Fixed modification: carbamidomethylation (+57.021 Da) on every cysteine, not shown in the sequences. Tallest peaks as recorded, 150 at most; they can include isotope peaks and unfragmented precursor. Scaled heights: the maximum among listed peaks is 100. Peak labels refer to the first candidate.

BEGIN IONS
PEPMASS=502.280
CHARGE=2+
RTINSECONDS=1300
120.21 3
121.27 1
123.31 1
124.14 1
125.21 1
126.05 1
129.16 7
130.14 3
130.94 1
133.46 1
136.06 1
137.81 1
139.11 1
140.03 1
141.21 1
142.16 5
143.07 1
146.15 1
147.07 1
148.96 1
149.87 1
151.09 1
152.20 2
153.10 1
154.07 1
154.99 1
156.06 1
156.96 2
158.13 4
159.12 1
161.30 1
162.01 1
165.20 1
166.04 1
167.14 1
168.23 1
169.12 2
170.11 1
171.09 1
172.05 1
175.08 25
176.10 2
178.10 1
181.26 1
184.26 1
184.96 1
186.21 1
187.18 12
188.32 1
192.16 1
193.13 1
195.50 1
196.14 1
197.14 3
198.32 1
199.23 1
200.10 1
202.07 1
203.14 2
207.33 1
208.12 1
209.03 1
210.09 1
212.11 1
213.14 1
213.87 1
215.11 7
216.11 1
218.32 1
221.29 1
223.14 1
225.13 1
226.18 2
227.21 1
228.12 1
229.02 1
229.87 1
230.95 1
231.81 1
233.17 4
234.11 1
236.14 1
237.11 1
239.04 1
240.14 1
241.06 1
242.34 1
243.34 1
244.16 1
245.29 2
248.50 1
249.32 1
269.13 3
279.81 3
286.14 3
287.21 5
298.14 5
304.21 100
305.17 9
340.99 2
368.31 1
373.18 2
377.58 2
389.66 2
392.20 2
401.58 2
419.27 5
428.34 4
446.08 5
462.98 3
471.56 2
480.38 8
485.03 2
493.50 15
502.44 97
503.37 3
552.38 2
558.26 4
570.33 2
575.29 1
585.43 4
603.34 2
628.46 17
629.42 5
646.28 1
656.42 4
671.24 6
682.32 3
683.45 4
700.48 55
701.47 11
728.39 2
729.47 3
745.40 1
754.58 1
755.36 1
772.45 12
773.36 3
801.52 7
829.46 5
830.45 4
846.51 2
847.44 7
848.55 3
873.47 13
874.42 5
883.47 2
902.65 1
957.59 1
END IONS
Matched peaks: 175.08: y1 | 304.21: y2 | 419.27: y3 | 215.11: b2 | 585.43: b5 | 700.48: b6 | 829.46: b7 | 158.13: y1-NH3 | 286.14: y2-H2O | 287.21: y2-NH3 | 558.26: y4-NH3 | 772.45: y6-NH3 | 873.47: y7-NH3 | 197.14: b2-H2O | 298.14: b3-H2O | 682.32: b6-H2O | 683.45: b6-NH3 | 187.18: a2 | 801.52: a7 | 493.50: p-H2O++ | 701.47: b6 iso1 | 773.36: y6-NH3 iso1 | 874.42: y7-NH3 iso1
Assignment: LTTLRDER
Assignment confidence: 0.99
Formula: C41H74N14O15
Calculated monoisotopic mass: 1002.5458 Da
Explained intensity: 52%
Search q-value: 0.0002
From protein: Uracil phosphoribosyltransferase (upp, A0QT32)
Protein positions: 15-22
Measured neutral mass: 1002.545 Da

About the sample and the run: Taxonomy: Mycolicibacterium smegmatis. Recorded for this sample: material: whole cells; medium: Middlebrook 7H9; time: mid-exponential phase (OD600 0.8); genotype: wild type. Enzymatic digestion was performed using trypsin. Acquisition instrument: Orbitrap Fusion. Fragment m/z values are accurate only to about 0.5.